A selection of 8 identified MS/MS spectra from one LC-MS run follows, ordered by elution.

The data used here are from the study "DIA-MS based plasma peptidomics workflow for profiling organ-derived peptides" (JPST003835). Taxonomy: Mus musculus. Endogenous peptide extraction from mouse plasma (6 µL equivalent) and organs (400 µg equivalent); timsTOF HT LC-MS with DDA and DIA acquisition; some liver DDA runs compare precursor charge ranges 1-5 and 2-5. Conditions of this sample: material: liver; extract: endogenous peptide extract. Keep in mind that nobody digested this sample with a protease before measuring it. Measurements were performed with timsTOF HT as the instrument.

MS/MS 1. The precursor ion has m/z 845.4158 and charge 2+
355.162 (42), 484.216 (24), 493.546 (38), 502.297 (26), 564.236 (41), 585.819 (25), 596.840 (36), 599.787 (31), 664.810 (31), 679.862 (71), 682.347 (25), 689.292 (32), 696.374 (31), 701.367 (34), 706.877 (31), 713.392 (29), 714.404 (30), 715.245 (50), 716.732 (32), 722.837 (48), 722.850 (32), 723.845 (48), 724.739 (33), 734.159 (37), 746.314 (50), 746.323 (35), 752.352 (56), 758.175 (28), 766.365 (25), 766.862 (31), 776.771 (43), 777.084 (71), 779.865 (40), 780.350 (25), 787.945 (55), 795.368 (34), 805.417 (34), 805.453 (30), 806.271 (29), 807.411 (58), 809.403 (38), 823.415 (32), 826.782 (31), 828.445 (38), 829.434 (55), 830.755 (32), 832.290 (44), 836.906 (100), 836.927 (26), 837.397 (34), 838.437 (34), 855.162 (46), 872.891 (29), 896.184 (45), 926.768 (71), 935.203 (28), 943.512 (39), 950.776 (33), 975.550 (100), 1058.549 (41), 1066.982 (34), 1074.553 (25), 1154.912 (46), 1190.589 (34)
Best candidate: EGQSVDFVDPNKQNL 90%
Formula: C72H112N20O27; Protein's organism: Mus musculus
Assigned peaks:
355.162 42 unknown
484.216 24 unknown
493.546 38 unknown
502.297 26 y4
564.236 41 unknown
585.819 25 unknown
596.840 36 unknown
599.787 31 unknown
664.810 31 unknown
679.862 71 unknown
682.347 25 unknown
689.292 32 unknown
696.374 31 unknown
701.367 34 unknown
706.877 31 unknown
713.392 29 y6
714.404 30 unknown
715.245 50 unknown
716.732 32 unknown
722.837 48 b13^2+
722.850 32 unknown
723.845 48 unknown
724.739 33 unknown
734.159 37 unknown
746.314 50 unknown
746.323 35 unknown
752.352 56 unknown
758.175 28 unknown
766.365 25 unknown
766.862 31 unknown
776.771 43 unknown
777.084 71 unknown
779.865 40 b14^2+
780.350 25 unknown
787.945 55 unknown
795.368 34 unknown
805.417 34 unknown
805.453 30 unknown
806.271 29 unknown
807.411 58 unknown
809.403 38 unknown
823.415 32 unknown
826.782 31 unknown
828.445 38 unknown
829.434 55 unknown
830.755 32 unknown
832.290 44 unknown
836.906 100 unknown
836.927 26 unknown
837.397 34 unknown
838.437 34 unknown
855.162 46 unknown
872.891 29 unknown
896.184 45 unknown
926.768 71 unknown
935.203 28 unknown
943.512 39 unknown
950.776 33 unknown
975.550 100 unknown
1058.549 41 unknown
1066.982 34 unknown
1074.553 25 y9
1154.912 46 unknown
1190.589 34 unknown

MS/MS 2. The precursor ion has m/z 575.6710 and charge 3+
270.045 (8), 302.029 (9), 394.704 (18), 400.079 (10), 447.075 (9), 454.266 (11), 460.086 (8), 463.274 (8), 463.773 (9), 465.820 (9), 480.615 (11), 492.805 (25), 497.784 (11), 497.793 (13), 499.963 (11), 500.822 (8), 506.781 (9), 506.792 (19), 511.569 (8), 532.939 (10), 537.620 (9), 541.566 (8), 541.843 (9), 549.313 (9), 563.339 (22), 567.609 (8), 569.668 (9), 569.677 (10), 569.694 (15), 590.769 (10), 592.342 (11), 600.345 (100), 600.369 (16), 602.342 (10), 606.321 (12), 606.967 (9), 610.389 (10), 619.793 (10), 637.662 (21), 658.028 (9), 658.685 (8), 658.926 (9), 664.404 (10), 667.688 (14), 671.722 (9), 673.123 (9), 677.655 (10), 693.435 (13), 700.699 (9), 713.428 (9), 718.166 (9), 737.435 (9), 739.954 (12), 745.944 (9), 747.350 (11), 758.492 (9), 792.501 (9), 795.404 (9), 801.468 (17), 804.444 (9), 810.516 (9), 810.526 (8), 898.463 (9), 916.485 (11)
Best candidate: EKLRALVDSLSARGPL 90%
Formula: C75H133N23O23; Protein's organism: Mus musculus
Assigned peaks:
270.045 8 unknown
302.029 9 unknown
394.704 18 unknown
400.079 10 unknown
447.075 9 unknown
454.266 11 b8-H2O^2+
460.086 8 unknown
463.274 8 b8^2+
463.773 9 b8^2+ iso1
465.820 9 unknown
480.615 11 unknown
492.805 25 unknown
497.784 11 b9-H2O^2+
497.793 13 unknown
499.963 11 unknown
500.822 8 unknown
506.781 9 unknown
506.792 19 b9^2+
511.569 8 unknown
532.939 10 unknown
537.620 9 unknown
541.566 8 unknown
541.843 9 unknown
549.313 9 unknown
563.339 22 b10^2+
567.609 8 unknown
569.668 9 p-H2O^3+
569.677 10 unknown
569.694 15 unknown
590.769 10 unknown
592.342 11 unknown
600.345 100 y6
600.369 16 unknown
602.342 10 unknown
606.321 12 unknown
606.967 9 unknown
610.389 10 unknown
619.793 10 unknown
637.662 21 unknown
658.028 9 unknown
658.685 8 unknown
658.926 9 unknown
664.404 10 unknown
667.688 14 unknown
671.722 9 unknown
673.123 9 unknown
677.655 10 unknown
693.435 13 b6-H2O
700.699 9 unknown
713.428 9 y7
718.166 9 unknown
737.435 9 unknown
739.954 12 unknown
745.944 9 unknown
747.350 11 unknown
758.492 9 unknown
792.501 9 b7-H2O
795.404 9 unknown
801.468 17 unknown
804.444 9 unknown
810.516 9 b7
810.526 8 unknown
898.463 9 y9-NH3
916.485 11 unknown

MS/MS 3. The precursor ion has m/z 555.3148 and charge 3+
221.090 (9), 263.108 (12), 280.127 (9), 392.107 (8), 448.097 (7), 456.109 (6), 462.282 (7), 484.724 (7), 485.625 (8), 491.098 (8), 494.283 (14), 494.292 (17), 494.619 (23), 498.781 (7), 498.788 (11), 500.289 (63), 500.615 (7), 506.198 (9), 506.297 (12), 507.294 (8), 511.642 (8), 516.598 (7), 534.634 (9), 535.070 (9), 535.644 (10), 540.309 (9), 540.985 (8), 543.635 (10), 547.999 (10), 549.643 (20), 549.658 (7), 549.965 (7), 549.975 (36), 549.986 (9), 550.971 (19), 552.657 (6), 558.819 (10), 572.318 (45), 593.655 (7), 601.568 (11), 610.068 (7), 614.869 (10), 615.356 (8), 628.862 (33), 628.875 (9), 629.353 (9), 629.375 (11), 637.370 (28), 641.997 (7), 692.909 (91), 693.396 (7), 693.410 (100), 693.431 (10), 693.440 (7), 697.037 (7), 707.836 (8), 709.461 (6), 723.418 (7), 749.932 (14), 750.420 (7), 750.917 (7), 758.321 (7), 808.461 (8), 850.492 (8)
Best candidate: ARARIVAEEFLKNF 90%
Formula: C76H122N22O20; Protein's organism: Mus musculus
Assigned peaks:
221.090 9 unknown
263.108 12 unknown
280.127 9 y2
392.107 8 unknown
448.097 7 unknown
456.109 6 unknown
462.282 7 unknown
484.724 7 unknown
485.625 8 unknown
491.098 8 unknown
494.283 14 unknown
494.292 17 unknown
494.619 23 unknown
498.781 7 b9^2+
498.788 11 unknown
500.289 63 unknown
500.615 7 unknown
506.198 9 unknown
506.297 12 unknown
507.294 8 unknown
511.642 8 unknown
516.598 7 unknown
534.634 9 unknown
535.070 9 unknown
535.644 10 unknown
540.309 9 unknown
540.985 8 unknown
543.635 10 unknown
547.999 10 unknown
549.643 20 p-NH3^3+
549.658 7 unknown
549.965 7 unknown
549.975 36 p-NH3^3+ iso1
549.986 9 unknown
550.971 19 unknown
552.657 6 unknown
558.819 10 unknown
572.318 45 b10^2+
593.655 7 unknown
601.568 11 unknown
610.068 7 unknown
614.869 10 unknown
615.356 8 unknown
628.862 33 b11^2+
628.875 9 unknown
629.353 9 unknown
629.375 11 unknown
637.370 28 unknown
641.997 7 unknown
692.909 91 b12^2+
693.396 7 unknown
693.410 100 b12^2+ iso1
693.431 10 unknown
693.440 7 unknown
697.037 7 unknown
707.836 8 unknown
709.461 6 unknown
723.418 7 unknown
749.932 14 b13^2+
750.420 7 unknown
750.917 7 unknown
758.321 7 unknown
808.461 8 unknown
850.492 8 b8-NH3

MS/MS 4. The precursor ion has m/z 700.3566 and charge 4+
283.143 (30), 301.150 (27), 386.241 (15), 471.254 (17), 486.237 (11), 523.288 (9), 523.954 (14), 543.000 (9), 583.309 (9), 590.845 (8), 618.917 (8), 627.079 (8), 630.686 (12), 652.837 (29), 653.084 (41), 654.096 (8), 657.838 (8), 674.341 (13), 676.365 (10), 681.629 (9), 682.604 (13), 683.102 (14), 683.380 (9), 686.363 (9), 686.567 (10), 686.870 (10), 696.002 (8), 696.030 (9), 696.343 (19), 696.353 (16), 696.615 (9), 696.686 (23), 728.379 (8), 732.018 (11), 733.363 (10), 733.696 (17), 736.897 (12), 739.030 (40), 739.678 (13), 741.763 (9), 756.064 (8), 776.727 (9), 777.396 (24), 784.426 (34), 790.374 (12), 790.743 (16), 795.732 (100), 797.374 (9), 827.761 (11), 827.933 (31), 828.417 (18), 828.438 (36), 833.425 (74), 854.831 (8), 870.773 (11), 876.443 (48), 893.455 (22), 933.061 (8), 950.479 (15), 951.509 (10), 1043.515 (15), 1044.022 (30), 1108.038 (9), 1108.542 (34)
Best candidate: ATQIGIEWNMSPVGRVTPKEWRDQ 90%
Formula: C123H192N36O37S; Protein's organism: Mus musculus
Assigned peaks:
283.143 30 b3-H2O
301.150 27 b3
386.241 15 unknown
471.254 17 b5
486.237 11 int(GIEW)
523.288 9 y13^3+
523.954 14 unknown
543.000 9 unknown
583.309 9 unknown
590.845 8 unknown
618.917 8 unknown
627.079 8 unknown
630.686 12 unknown
652.837 29 unknown
653.084 41 unknown
654.096 8 unknown
657.838 8 y10^2+
674.341 13 unknown
676.365 10 unknown
681.629 9 unknown
682.604 13 unknown
683.102 14 unknown
683.380 9 unknown
686.363 9 y11^2+
686.567 10 unknown
686.870 10 y11^2+ iso1
696.002 8 y17^3+
696.030 9 unknown
696.343 19 unknown
696.353 16 b7-NH3
696.615 9 unknown
696.686 23 unknown
728.379 8 unknown
732.018 11 unknown
733.363 10 unknown
733.696 17 unknown
736.897 12 unknown
739.030 40 y18^3+
739.678 13 unknown
741.763 9 unknown
756.064 8 unknown
776.727 9 y19^3+
777.396 24 unknown
784.426 34 y13^2+
790.374 12 unknown
790.743 16 unknown
795.732 100 y20^3+
797.374 9 unknown
827.761 11 unknown
827.933 31 y14^2+
828.417 18 unknown
828.438 36 y14^2+ iso1
833.425 74 y21^3+
854.831 8 unknown
870.773 11 unknown
876.443 48 unknown
893.455 22 y15^2+
933.061 8 unknown
950.479 15 y16^2+
951.509 10 unknown
1043.515 15 y17^2+
1044.022 30 y17^2+ iso1
1108.038 9 y18^2+
1108.542 34 unknown

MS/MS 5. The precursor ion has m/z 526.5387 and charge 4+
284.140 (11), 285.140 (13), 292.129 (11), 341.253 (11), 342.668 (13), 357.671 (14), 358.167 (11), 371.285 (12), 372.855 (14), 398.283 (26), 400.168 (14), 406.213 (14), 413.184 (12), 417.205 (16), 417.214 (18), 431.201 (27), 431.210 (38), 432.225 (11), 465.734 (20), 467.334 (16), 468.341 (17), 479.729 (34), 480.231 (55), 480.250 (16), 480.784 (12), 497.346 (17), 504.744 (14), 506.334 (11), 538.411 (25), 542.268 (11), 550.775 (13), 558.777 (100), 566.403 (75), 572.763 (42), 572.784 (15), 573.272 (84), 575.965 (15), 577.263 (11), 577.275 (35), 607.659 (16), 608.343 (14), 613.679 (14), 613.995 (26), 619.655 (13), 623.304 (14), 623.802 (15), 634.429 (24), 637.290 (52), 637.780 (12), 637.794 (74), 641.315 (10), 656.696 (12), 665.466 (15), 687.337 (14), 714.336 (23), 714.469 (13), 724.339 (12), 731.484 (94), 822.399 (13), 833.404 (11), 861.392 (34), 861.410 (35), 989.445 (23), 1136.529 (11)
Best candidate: HFGRSEFPWEVPKKLVF 99%
Formula: C103H147N25O23; Protein's organism: Mus musculus
Assigned peaks:
284.140 11 b5-H2O^2+
285.140 13 b2
292.129 11 unknown
341.253 11 int(KLV)
342.668 13 unknown
357.671 14 b6^2+
358.167 11 unknown
371.285 12 unknown
372.855 14 unknown
398.283 26 unknown
400.168 14 unknown
406.213 14 unknown
413.184 12 int(PWE)
417.205 16 unknown
417.214 18 unknown
431.201 27 b7^2+
431.210 38 int(FPW)
432.225 11 unknown
465.734 20 unknown
467.334 16 int(PKKL)
468.341 17 unknown
479.729 34 b8^2+
480.231 55 unknown
480.250 16 b4-H2O
480.784 12 unknown
497.346 17 unknown
504.744 14 unknown
506.334 11 y4
538.411 25 unknown
542.268 11 unknown
550.775 13 unknown
558.777 100 unknown
566.403 75 int(PKKLV)
572.763 42 b9^2+
572.784 15 unknown
573.272 84 unknown
575.965 15 b14^3+
577.263 11 unknown
577.275 35 unknown
607.659 16 unknown
608.343 14 unknown
613.679 14 unknown
613.995 26 unknown
619.655 13 unknown
623.304 14 unknown
623.802 15 unknown
634.429 24 y5
637.290 52 b10^2+
637.780 12 unknown
637.794 74 b10^2+ iso1
641.315 10 unknown
656.696 12 unknown
665.466 15 unknown
687.337 14 unknown
714.336 23 b6
714.469 13 y6-NH3
724.339 12 unknown
731.484 94 y6
822.399 13 unknown
833.404 11 a7
861.392 34 b7
861.410 35 unknown
989.445 23 unknown
1136.529 11 unknown

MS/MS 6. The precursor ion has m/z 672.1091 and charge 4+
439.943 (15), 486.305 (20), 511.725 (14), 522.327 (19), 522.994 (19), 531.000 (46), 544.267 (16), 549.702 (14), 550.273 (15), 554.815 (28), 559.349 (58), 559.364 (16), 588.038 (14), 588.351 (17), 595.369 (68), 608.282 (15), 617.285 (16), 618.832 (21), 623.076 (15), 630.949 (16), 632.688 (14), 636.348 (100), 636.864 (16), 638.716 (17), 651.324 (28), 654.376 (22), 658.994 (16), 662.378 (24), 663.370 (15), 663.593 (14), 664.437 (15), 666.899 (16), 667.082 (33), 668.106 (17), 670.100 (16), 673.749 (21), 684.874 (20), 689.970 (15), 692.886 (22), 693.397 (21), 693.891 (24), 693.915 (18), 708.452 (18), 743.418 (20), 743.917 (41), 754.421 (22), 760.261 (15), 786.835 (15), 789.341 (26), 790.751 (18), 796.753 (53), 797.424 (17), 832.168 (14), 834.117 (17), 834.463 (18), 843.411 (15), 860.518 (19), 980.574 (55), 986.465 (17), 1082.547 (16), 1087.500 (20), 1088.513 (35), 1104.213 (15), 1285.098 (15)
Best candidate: GQLPKFEDGDLTLYQSNAILRHLG 90%
Formula: C120H189N33O37
Assigned peaks:
439.943 15 unknown
486.305 20 unknown
511.725 14 unknown
522.327 19 unknown
522.994 19 unknown
531.000 46 unknown
544.267 16 b10^2+
549.702 14 unknown
550.273 15 unknown
554.815 28 y10^2+
559.349 58 unknown
559.364 16 unknown
588.038 14 unknown
588.351 17 unknown
595.369 68 y5
608.282 15 unknown
617.285 16 unknown
618.832 21 unknown
623.076 15 unknown
630.949 16 unknown
632.688 14 unknown
636.348 100 y11^2+
636.864 16 unknown
638.716 17 unknown
651.324 28 b12^2+
654.376 22 unknown
658.994 16 unknown
662.378 24 unknown
663.370 15 unknown
663.593 14 unknown
664.437 15 unknown
666.899 16 unknown
667.082 33 unknown
668.106 17 unknown
670.100 16 unknown
673.749 21 unknown
684.874 20 unknown
689.970 15 unknown
692.886 22 y12^2+
693.397 21 unknown
693.891 24 unknown
693.915 18 unknown
708.452 18 y6
743.418 20 y13^2+
743.917 41 unknown
754.421 22 unknown
760.261 15 unknown
786.835 15 unknown
789.341 26 unknown
790.751 18 unknown
796.753 53 unknown
797.424 17 unknown
832.168 14 unknown
834.117 17 y22^3+
834.463 18 unknown
843.411 15 unknown
860.518 19 unknown
980.574 55 y9
986.465 17 unknown
1082.547 16 unknown
1087.500 20 b10
1088.513 35 unknown
1104.213 15 unknown
1285.098 15 unknown

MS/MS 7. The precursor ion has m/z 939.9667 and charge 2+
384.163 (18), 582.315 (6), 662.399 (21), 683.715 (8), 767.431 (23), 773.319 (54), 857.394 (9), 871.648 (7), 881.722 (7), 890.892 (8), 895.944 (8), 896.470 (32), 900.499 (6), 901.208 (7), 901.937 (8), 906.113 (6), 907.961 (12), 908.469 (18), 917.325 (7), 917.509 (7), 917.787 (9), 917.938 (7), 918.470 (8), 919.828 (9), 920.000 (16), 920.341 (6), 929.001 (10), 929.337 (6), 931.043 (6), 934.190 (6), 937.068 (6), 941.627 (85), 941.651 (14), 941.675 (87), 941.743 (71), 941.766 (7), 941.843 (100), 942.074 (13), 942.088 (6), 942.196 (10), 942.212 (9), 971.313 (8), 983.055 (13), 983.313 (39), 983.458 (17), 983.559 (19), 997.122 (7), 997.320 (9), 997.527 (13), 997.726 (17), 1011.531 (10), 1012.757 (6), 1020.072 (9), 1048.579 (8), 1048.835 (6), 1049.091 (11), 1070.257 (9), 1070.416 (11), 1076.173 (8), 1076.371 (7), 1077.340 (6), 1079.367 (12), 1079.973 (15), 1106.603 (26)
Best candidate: GKEPELLEPIPYEFM(ox)A 90%
Formula: C87H131N17O27S; Protein's organism: Mus musculus
Assigned peaks:
384.163 18 y3
582.315 6 unknown
662.399 21 unknown
683.715 8 unknown
767.431 23 b7
773.319 54 y6
857.394 9 unknown
871.648 7 unknown
881.722 7 unknown
890.892 8 unknown
895.944 8 unknown
896.470 32 b8
900.499 6 unknown
901.208 7 unknown
901.937 8 unknown
906.113 6 unknown
907.961 12 p-CH4SO^2+
908.469 18 p-CH4SO^2+ iso1
917.325 7 unknown
917.509 7 unknown
917.787 9 unknown
917.938 7 unknown
918.470 8 unknown
919.828 9 unknown
920.000 16 unknown
920.341 6 unknown
929.001 10 unknown
929.337 6 unknown
931.043 6 unknown
934.190 6 unknown
937.068 6 unknown
941.627 85 unknown
941.651 14 unknown
941.675 87 unknown
941.743 71 unknown
941.766 7 unknown
941.843 100 unknown
942.074 13 unknown
942.088 6 unknown
942.196 10 unknown
942.212 9 unknown
971.313 8 unknown
983.055 13 unknown
983.313 39 unknown
983.458 17 y8
983.559 19 unknown
997.122 7 unknown
997.320 9 unknown
997.527 13 unknown
997.726 17 unknown
1011.531 10 unknown
1012.757 6 unknown
1020.072 9 unknown
1048.579 8 unknown
1048.835 6 unknown
1049.091 11 unknown
1070.257 9 unknown
1070.416 11 unknown
1076.173 8 unknown
1076.371 7 unknown
1077.340 6 unknown
1079.367 12 unknown
1079.973 15 unknown
1106.603 26 b10

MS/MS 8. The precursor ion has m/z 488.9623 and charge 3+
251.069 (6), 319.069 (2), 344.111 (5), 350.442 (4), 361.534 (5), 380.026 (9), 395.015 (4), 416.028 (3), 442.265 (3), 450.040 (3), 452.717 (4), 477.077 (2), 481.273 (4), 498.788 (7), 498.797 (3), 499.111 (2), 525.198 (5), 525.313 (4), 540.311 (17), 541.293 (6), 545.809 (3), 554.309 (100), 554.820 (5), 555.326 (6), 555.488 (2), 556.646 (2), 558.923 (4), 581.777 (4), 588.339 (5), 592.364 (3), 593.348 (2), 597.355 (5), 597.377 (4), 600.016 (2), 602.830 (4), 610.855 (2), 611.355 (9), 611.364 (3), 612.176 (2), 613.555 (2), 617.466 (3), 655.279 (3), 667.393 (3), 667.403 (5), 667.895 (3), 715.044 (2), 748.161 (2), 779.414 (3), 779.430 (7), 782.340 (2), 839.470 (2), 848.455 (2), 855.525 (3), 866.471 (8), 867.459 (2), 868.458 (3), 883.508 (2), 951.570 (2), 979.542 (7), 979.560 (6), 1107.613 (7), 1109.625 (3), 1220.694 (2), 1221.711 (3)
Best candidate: SHVRLWSLQLIL 99%
Formula: C69H113N19O16; Protein's organism: Mus musculus
Assigned peaks:
251.069 6 unknown
319.069 2 unknown
344.111 5 unknown
350.442 4 unknown
361.534 5 unknown
380.026 9 unknown
395.015 4 unknown
416.028 3 unknown
442.265 3 int(SLQL)
450.040 3 unknown
452.717 4 unknown
477.077 2 unknown
481.273 4 b8-H2O^2+
498.788 7 unknown
498.797 3 unknown
499.111 2 unknown
525.198 5 unknown
525.313 4 unknown
540.311 17 unknown
541.293 6 unknown
545.809 3 unknown
554.309 100 b9^2+
554.820 5 unknown
555.326 6 unknown
555.488 2 unknown
556.646 2 unknown
558.923 4 unknown
581.777 4 unknown
588.339 5 unknown
592.364 3 unknown
593.348 2 b5
597.355 5 unknown
597.377 4 unknown
600.016 2 unknown
602.830 4 unknown
610.855 2 b10^2+
611.355 9 unknown
611.364 3 unknown
612.176 2 unknown
613.555 2 unknown
617.466 3 unknown
655.279 3 unknown
667.393 3 b11^2+
667.403 5 unknown
667.895 3 b11^2+ iso1
715.044 2 unknown
748.161 2 unknown
779.414 3 unknown
779.430 7 b6
782.340 2 unknown
839.470 2 unknown
848.455 2 b7-H2O
855.525 3 unknown
866.471 8 b7
867.459 2 unknown
868.458 3 unknown
883.508 2 unknown
951.570 2 unknown
979.542 7 b8
979.560 6 unknown
1107.613 7 b9
1109.625 3 unknown
1220.694 2 b10
1221.711 3 unknown